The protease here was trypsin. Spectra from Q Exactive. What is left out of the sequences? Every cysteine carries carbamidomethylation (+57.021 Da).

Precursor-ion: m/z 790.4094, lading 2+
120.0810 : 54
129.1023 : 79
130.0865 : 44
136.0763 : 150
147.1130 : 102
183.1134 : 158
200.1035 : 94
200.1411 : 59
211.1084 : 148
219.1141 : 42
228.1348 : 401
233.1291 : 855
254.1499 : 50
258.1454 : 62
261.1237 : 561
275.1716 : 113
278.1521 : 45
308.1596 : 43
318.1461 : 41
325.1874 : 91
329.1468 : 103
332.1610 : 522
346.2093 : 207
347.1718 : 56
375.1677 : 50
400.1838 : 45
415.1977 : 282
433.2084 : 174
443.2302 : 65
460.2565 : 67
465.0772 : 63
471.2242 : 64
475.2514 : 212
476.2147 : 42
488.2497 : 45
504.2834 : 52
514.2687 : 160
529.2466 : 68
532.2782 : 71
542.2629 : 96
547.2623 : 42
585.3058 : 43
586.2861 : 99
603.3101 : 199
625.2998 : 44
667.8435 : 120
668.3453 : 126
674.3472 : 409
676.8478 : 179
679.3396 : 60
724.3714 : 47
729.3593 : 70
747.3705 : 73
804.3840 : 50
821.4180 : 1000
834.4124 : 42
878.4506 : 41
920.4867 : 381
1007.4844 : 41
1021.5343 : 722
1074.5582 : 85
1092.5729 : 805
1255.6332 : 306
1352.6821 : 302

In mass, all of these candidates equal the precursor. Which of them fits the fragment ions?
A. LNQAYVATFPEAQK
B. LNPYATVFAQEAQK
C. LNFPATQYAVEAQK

Best fit: B
A count of matched b and y ions gives 7 for A, 16 for B and 8 for C.

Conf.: 99%
Annotation: 147.1130 is y1+ +K; 275.1716 is y2+ +Q; 346.2093 is y3+ +A; 475.2514 is y4+ +E; 603.3101 is y5+ +Q; 674.3472 is y6+ +A; 821.4180 is y7+ +F; 920.4867 is y8+ +V; 1021.5343 is y9+ +T; 1092.5729 is y10+ +A; 1255.6332 is y11+ +Y; 1352.6821 is y12+ +P; 676.8478 is y12++; 228.1348 is b2+ +LN; 325.1874 is b3+ +P; 488.2497 is b4+ +Y; 129.1023 is y1-H2O+; 130.0865 is y1-NH3+; 258.1454 is y2-NH3+; 585.3058 is y5-H2O+; 586.2861 is y5-NH3+; 804.3840 is y7-NH3+; 1074.5582 is y10-H2O+; 667.8435 is y12-H2O++; 211.1084 is b2-NH3+; 308.1596 is b3-NH3+; 471.2242 is b4-NH3+; 542.2629 is b5-NH3+; 200.1411 is a2+; 460.2565 is a4+; 200.1035 is int AQ; 219.1141 is int FA; 233.1291 is int PY-CO; 261.1237 is int PY; 329.1468 is int AQE; 332.1610 is int PYA; 347.1718 is int FAQ; 375.1677 is int NPY; 400.1838 is int AQEA; 433.2084 is int PYAT; 476.2147 is int FAQE; 532.2782 is int PYATV; 120.0810 is immonium F; 136.0763 is immonium Y; 668.3453 is y12-H2O++ isotope